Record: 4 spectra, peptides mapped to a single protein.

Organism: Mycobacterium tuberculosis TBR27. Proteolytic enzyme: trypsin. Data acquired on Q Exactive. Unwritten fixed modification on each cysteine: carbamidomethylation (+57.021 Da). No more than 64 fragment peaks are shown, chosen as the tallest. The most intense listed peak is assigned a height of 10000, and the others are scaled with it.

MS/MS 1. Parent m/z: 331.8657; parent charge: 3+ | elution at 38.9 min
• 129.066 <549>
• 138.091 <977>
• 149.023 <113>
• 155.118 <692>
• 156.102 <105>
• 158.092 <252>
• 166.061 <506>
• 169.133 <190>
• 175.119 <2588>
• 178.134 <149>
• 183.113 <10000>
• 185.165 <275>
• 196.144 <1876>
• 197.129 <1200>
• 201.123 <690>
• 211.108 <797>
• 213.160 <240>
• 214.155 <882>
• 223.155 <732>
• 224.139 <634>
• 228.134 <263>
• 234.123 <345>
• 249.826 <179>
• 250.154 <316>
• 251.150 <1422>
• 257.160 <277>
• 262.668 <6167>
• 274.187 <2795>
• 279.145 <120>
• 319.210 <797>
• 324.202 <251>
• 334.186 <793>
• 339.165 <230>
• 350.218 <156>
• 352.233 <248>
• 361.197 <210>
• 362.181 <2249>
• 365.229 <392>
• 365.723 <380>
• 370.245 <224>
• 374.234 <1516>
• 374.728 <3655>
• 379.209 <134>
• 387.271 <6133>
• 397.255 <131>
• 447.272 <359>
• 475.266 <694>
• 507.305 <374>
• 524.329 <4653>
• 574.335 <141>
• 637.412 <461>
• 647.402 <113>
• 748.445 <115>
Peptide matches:
1) EVQIHLVR (99%)
Ions assigned:
* 175.12 = y1
* 274.19 = y2
* 387.27 = y3
* 524.33 = y4
* 262.67 = y4++
* 637.41 = y5
* 319.21 = y5++
* 158.09 = y1-NH3
* 257.16 = y2-NH3
* 370.25 = y3-NH3
* 507.31 = y4-NH3
* 748.45 = y6-NH3
* 374.73 = y6-NH3++
* 211.11 = b2-H2O
* 339.17 = b3-H2O
* 201.12 = a2
* 185.17 = int LV-CO
* 213.16 = int LV
* 223.16 = int IH-CO
* 228.13 = int VQ
* 251.15 = int IH
* 350.22 = int HLV
* 379.21 = int QIH

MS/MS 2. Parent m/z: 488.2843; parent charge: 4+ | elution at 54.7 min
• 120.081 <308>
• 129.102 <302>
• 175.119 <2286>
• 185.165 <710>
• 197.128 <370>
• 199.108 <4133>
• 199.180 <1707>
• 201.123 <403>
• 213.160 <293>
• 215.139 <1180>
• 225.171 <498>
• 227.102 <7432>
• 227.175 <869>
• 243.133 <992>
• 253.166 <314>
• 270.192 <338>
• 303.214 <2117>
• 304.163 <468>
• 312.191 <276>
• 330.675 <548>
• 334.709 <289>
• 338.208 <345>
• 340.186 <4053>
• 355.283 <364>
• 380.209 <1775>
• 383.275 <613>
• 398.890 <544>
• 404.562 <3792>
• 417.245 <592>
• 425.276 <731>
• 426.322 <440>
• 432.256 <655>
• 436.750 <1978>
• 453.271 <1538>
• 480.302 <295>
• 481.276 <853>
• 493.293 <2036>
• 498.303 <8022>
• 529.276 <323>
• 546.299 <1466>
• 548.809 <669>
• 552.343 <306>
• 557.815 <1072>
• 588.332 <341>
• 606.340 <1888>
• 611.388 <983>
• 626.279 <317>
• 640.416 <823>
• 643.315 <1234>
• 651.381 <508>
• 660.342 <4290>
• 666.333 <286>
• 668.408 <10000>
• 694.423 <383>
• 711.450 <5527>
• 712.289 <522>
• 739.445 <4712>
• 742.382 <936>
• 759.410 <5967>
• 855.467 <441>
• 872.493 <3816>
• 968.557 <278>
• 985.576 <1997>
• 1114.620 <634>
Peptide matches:
1) RLIDLGAPEIIVNNEKR (99%)
Ions assigned:
* 175.12 = y1
* 303.21 = y2
* 432.26 = y3
* 546.30 = y4
* 660.34 = y5
* 330.68 = y5++
* 759.41 = y6
* 380.21 = y6++
* 872.49 = y7
* 436.75 = y7++
* 985.58 = y8
* 493.29 = y8++
* 1114.62 = y9
* 557.82 = y9++
* 606.34 = y10++
* 404.56 = y10+++
* 270.19 = b2
* 383.28 = b3
* 498.30 = b4
* 611.39 = b5
* 668.41 = b6
* 334.71 = b6++
* 739.45 = b7
* 529.28 = y4-NH3
* 643.32 = y5-NH3
* 742.38 = y6-NH3
* 855.47 = y7-NH3
* 968.56 = y8-NH3
* 548.81 = y9-H2O++
* 253.17 = b2-NH3
* 481.28 = b4-NH3
* 651.38 = b6-NH3
* 355.28 = a3
* 640.42 = a6
* 711.45 = a7
* 185.17 = int IV-CO
* 199.11 = int PE-CO
* 199.18 = int LI-CO
* 213.16 = int IV
* 215.14 = int EI-CO
* 227.10 = int PE
* 227.18 = int LI
* 243.13 = int EI
* 340.19 = int PEI
* 453.27 = int PEII
* 552.34 = int PEIIV

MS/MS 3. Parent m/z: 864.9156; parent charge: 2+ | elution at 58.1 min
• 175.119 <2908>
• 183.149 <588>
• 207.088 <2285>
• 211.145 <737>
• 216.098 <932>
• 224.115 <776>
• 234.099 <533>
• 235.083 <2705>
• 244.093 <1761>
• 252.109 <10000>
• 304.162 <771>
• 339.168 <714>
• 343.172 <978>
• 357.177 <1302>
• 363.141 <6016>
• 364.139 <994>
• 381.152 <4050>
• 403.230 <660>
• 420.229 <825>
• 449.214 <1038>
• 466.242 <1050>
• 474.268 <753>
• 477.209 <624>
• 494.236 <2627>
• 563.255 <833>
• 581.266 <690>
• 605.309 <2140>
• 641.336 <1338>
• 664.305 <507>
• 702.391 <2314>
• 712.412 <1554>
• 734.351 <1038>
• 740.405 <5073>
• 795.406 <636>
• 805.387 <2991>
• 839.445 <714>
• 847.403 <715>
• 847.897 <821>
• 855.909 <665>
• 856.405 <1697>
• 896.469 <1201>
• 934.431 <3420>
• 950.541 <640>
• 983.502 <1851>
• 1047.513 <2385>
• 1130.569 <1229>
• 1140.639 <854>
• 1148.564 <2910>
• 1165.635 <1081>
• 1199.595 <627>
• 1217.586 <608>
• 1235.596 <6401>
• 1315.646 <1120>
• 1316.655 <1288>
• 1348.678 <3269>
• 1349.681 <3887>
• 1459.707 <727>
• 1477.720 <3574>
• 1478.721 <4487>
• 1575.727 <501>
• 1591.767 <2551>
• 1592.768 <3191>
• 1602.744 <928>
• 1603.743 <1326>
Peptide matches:
1) HNELSTLEAEMAVER (99%)
Ions assigned:
* 175.12 = y1
* 304.16 = y2
* 403.23 = y3
* 474.27 = y4
* 605.31 = y5
* 734.35 = y6
* 805.39 = y7
* 934.43 = y8
* 1047.51 = y9
* 1148.56 = y10
* 1235.60 = y11
* 1348.68 = y12
* 1477.72 = y13
* 1591.77 = y14
* 252.11 = b2
* 381.15 = b3
* 494.24 = b4
* 581.27 = b5
* 795.41 = b7
* 1217.59 = y11-H2O
* 1459.71 = y13-H2O
* 234.10 = b2-H2O
* 235.08 = b2-NH3
* 363.14 = b3-H2O
* 477.21 = b4-NH3
* 563.26 = b5-H2O
* 664.31 = b6-H2O
* 224.12 = a2
* 466.24 = a4
* 855.91 = parent-H2O++
* 856.41 = parent-NH3++
* 216.10 = int NE-CO
* 244.09 = int NE
* 339.17 = int NEL-H2O
* 357.18 = int NEL
* 364.14 = b3-H2O isotope
* 1349.68 = y12 isotope
* 1478.72 = y13 isotope
* 1592.77 = y14 isotope

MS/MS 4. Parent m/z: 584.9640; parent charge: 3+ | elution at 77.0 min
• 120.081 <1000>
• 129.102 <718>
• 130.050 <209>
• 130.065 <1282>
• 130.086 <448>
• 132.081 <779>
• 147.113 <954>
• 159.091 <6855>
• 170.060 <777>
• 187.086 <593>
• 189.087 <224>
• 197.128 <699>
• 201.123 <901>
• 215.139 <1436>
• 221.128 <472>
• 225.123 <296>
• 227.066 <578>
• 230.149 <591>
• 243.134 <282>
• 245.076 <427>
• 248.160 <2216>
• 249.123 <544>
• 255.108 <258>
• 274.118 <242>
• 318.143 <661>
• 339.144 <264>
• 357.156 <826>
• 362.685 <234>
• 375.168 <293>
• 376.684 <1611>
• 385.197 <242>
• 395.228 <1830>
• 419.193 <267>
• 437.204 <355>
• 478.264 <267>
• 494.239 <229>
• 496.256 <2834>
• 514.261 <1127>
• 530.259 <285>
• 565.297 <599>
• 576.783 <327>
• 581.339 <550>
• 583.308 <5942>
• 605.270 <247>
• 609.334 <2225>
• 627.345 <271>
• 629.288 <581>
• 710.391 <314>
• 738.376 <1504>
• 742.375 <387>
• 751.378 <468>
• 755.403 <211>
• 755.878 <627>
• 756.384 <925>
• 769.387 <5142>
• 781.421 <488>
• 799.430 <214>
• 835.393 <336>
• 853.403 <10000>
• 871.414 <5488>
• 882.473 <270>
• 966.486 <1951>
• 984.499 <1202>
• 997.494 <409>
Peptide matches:
1) ELDRLEDIWSTFTK (99%)
Ions assigned:
* 147.11 = y1
* 248.16 = y2
* 395.23 = y3
* 583.31 = y5
* 769.39 = y6
* 385.20 = y6++
* 882.47 = y7
* 997.49 = y8
* 755.88 = y12++
* 243.13 = b2
* 514.26 = b4
* 627.35 = b5
* 756.38 = b6
* 871.41 = b7
* 984.50 = b8
* 129.10 = y1-H2O
* 130.09 = y1-NH3
* 230.15 = y2-H2O
* 478.26 = y4-H2O
* 565.30 = y5-H2O
* 751.38 = y6-H2O
* 376.68 = y6-NH3++
* 225.12 = b2-H2O
* 496.26 = b4-H2O
* 249.12 = b4-NH3++
* 609.33 = b5-H2O
* 738.38 = b6-H2O
* 853.40 = b7-H2O
* 966.49 = b8-H2O
* 576.78 = b9-H2O++
* 215.14 = a2
* 189.09 = int ST
* 227.07 = int ED-H2O
* 245.08 = int ED
* 274.12 = int WS
* 357.16 = int WST-H2O
* 375.17 = int WST
* 437.20 = int STFT
* 120.08 = F immonium
* 159.09 = W immonium

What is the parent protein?
DNA-directed RNA polymerase subunit beta' (rpoC, P9WGY7).

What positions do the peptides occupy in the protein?
HNELSTLEAEMAVER (145-159), ELDRLEDIWSTFTK (215-228), RLIDLGAPEIIVNNEKR (356-372), EVQIHLVR (1129-1136).

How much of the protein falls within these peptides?
They cover 4% of the protein, 54 of its 1316 residues.